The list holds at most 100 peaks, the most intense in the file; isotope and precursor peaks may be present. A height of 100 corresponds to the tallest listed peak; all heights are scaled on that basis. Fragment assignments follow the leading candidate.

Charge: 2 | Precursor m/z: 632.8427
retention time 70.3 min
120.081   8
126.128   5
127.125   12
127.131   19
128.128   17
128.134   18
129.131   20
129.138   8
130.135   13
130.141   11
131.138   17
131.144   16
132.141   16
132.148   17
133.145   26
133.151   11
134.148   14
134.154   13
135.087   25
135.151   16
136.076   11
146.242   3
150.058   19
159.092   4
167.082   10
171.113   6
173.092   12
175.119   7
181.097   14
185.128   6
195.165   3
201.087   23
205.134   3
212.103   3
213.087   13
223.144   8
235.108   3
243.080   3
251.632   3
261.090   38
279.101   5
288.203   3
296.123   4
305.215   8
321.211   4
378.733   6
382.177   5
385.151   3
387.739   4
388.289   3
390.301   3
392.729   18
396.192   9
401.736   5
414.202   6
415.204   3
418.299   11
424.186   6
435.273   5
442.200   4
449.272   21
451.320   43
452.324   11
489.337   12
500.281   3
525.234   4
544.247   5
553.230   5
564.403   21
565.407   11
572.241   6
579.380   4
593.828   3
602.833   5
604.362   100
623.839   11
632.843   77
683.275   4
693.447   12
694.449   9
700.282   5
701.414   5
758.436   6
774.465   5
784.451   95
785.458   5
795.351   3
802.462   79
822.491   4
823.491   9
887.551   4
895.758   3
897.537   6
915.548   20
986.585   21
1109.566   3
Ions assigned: 150.058 (y1 +M); 279.101 (y2 +E); 418.299 (b1 +[+304.2071]-I); 489.337 (b2 +A); 604.362 (b3 +D); 701.414 (b4 +P); 802.462 (b5 +T); 915.548 (b6 +L); 986.585 (b7 +A); 261.090 (y2-H2O); 784.451 (b5-H2O); 897.537 (b6-H2O); 390.301 (a1); 774.465 (a5); 887.551 (a6); 623.839 (p-H2O++); 632.843 (p++); 173.092 (int. AE-CO); 185.128 (int. LA); 201.087 (int. AE); 213.087 (int. DP); 305.215 (whole tag); 126.128 (tag reporter); 127.125 (tag reporter); 127.131 (tag reporter); 128.128 (tag reporter); 128.134 (tag reporter); 129.131 (tag reporter); 129.138 (tag reporter); 130.135 (tag reporter); 130.141 (tag reporter); 131.138 (tag reporter); 131.144 (tag reporter); 132.141 (tag reporter); 132.148 (tag reporter); 133.145 (tag reporter); 133.151 (tag reporter); 134.148 (tag reporter); 134.154 (tag reporter); 135.151 (tag reporter); 785.458 (b5-H2O isotope)
Match: [+304.2071]-IADPTLAEM
Confidence in the match: 99%
Formula: C49[13C]7H94N10[15N]2O18S; Monoisotopic mass: 1263.6705 Da; Error: +0.3 ppm; Matched intensity: 68%; Backbone bonds with an ion: 8 of 8; Protein match: Pyridoxal-dependent decarboxylase domain-containing protein 1 (Pdxdc1, Q99K01); Position in protein: 8-16; Measured neutral mass: 1263.671 Da

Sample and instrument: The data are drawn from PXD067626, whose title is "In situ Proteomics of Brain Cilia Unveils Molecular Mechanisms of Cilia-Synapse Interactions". The analysed material came from Mus musculus. Sample conditions: extract: streptavidin-enriched biotinylated proteins; fraction: fraction 2. Cleavage enzyme: trypsin. Note that fragmentation was by HCD.